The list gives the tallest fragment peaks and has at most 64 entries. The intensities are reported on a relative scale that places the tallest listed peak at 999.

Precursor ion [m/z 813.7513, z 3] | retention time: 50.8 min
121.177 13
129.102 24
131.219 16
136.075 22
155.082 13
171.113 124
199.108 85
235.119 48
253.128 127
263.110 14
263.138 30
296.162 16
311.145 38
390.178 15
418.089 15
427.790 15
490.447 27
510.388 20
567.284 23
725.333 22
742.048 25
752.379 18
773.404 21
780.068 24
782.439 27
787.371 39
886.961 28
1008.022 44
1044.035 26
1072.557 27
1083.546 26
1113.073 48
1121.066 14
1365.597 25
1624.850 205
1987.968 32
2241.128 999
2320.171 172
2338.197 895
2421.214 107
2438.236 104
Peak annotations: y(2) +PH = 253.128, y(6) = 567.284, y(8) +GY = 787.371, y(15)++ = 773.404, y(17)++ +NI = 886.961, y(19)++ +NQ = 1008.022, y(20)++ +E = 1072.557, y(21) +P = 2241.128, y(21)++ = 1121.066, y(22) +P = 2338.197, y(22)+++ = 780.068, b(2) +TP = 199.108, b(3) +P = 296.162, y(2)-H2O = 235.119, y(22)-H2O = 2320.171, a(2) = 171.113, Y immonium = 136.075
Proposed sequence: TPPENQNIVVRGYAIGYGIGSPH
Est. probability: 90%
Formula: C109H167N31O33; Precursor error: -0.9 ppm; Bonds covered: 9 of 22; Protein match: Neogenin (NEO1, Q92859); Order not shown by the fragments: N5-Q6, N7-I8, V9-I15, G16-Y17, G18-S21, P22-H23

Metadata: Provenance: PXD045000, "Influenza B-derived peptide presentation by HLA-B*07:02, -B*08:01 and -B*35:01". The sample analysed here came from Homo sapiens. The sample: strain: C1R.B*07:02; material: B-lymphoblastoid cells; genotype: transfected with HLA-B*07:02; treatment: uninfected; extract: HLA class I peptides immunopurified with W6/32 antibody; fraction: pool 1. The analysis was done without digesting the sample with a protease. The data come from Q Exactive.